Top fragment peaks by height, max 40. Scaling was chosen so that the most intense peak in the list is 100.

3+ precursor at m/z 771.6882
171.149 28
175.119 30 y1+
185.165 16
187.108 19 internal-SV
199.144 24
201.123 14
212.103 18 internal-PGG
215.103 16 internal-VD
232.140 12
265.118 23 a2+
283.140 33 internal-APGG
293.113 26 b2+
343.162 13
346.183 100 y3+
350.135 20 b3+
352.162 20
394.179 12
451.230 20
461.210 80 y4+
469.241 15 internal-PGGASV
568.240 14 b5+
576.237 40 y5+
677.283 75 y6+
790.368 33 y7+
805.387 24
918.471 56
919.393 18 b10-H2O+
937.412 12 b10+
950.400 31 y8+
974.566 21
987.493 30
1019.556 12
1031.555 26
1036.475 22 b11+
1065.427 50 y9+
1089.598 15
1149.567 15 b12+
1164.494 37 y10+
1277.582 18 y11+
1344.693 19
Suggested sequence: YEGFAPGGASVIVDC(cam)LTDN(deam)GNR
Assignment confidence: very strong, 98%
Lower-ranked matches: none
Modified residues: carbamidomethylation on C15 and deamidation on N19; Theoretical neutral mass: 2312.0379 Da; Matched intensity: 67%; Cleavages seen: 14 of 21; Measured neutral mass: 2312.043 Da; Order not fixed by the main ion series: Y1-E2, F4-A5, P6-S10, G20-N21

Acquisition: The sample comes from Aliivibrio salmonicida LFI1238. The study tests whether the fish pathogen Aliivibrio salmonicida LFI1238 can degrade and use chitin despite gene decay in its chitinolytic pathway. Proteomics was done on cultures grown on beta-chitin as the sole carbon source, split into supernatant, cell pellet and substrate-bound fractions, to detect the chitinase and lytic polysaccharide monooxygenases. The digest was prepared with trypsin. Recorded with HCD fragmentation (instrument: Q Exactive).